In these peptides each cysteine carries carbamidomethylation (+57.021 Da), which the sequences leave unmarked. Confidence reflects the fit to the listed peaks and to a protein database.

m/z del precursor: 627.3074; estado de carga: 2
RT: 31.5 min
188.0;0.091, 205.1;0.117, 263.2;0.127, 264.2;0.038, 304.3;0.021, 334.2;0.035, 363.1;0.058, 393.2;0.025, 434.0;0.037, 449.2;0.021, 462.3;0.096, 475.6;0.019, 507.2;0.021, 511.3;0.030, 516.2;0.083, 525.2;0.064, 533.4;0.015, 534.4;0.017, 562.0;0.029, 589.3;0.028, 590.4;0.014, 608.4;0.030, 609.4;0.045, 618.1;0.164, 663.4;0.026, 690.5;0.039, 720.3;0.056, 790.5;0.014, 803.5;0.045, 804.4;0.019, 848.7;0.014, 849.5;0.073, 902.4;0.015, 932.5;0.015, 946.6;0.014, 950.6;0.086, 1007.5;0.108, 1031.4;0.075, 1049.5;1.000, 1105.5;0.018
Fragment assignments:
205.1  y1 +W
304.3  y2 +V
663.4  y5 +EET
1007.5  y8 +SKE
334.2  b3 +VFS
462.3  b4 +K
720.3  b6 +EE
849.5  b7 +E
950.6  b8 +T
1049.5  b9 +V
188.0  y1-NH3
902.4  y7-H2O
932.5  b8-H2O
1031.4  b9-H2O
516.2  y4-H2O or b9-H2O(2+)
618.1  prec-H2O(2+)
Proposed sequence: VFSKEEETVW
P(correct): 99%
Theoretical neutral mass: 1252.5976 Da
Cleavages seen: 8 of 9
From protein: Rubrerythrin-1 (rbr1, A0A136WHV6)
Position in protein: 135-144
Protein's organism: Anaerotignum neopropionicum
Termini: one end was not made by the enzyme

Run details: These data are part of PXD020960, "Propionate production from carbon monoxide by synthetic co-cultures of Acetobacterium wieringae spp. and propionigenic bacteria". Species listed for the study: Acetobacterium wieringae and Anaerotignum neopropionicum DSM 3847. Sample conditions: strain: Acetobacterium wieringae strain JM + Anaerotignum neopropionicum DSM 3847; material: cell pellet; treatment: carbon monoxide with 20 mM acetate; medium: basal medium with 1 mM formate, 0.1 g/L yeast extract, 20 mM acetate, CO/N2/CO2 (50:30:20) headspace; time: day 15; extract: SDS lysate, in-gel trypsin digest; fraction: gel slice 3. The digesting enzyme was trypsin. Instrument: LTQ Orbitrap, CID. Fragment masses are of low resolution, good to about 0.5 m/z.